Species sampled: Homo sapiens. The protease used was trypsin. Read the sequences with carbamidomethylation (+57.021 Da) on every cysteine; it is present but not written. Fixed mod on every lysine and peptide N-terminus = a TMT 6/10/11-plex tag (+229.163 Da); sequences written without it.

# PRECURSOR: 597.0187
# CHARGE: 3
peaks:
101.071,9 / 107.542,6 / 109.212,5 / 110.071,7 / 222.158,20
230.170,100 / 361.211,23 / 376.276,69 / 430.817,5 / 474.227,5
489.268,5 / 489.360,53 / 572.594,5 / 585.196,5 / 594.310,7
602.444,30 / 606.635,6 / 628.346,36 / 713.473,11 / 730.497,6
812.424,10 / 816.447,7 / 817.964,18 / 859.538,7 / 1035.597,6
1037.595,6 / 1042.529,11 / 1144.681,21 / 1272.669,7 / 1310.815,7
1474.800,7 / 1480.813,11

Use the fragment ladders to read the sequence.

The neutral mass is 1788.034 Da for the 3+ precursor at m/z 597.0187.

Reading the y ions from the C-terminus, with water plus a proton (19.018) as the start:
y1 376.276: +357.258 = K(+229.16)
y2 489.360: +113.084 = L/I
y3 602.444: +113.084 = L/I
y4 730.497: +128.053 = Q
y5 859.538: +129.041 = E
y(n) 1144.681: +285.143 = possibly E + R, or V + W (order not shown)
Delta mass, final y ion to intact peptide (MH+): 644.36 = unidentified residues

b ladder from the N-terminus, baseline proton = 1.007:
b1 361.211: +360.204 = M with the terminal +229.16
b2 489.268: +128.057 = Q

Between the cleavages of b 489.268 and y 1144.681, by the precursor mass: 156.10 = R

These singly charged ions give only part of the sequence: MQR(285.143 Da)EQLLK. Read L as L or I.

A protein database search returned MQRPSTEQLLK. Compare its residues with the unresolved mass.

Gap 285.143 -> PST (285.132)
Its calculated mass is 1788.033 Da, and the precursor gives 1788.034.

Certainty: 0.99
Assigned peaks:
101.071  Q immonium
230.170  whole tag
361.211  b1
376.276  y1
489.268  b2
489.360  y2
594.310  b8²⁺
602.444  y3
628.346  b3-NH3
713.473  y4-NH3
730.497  y4
812.424  b5-NH3
859.538  y5
1042.529  b7-NH3
1144.681  y8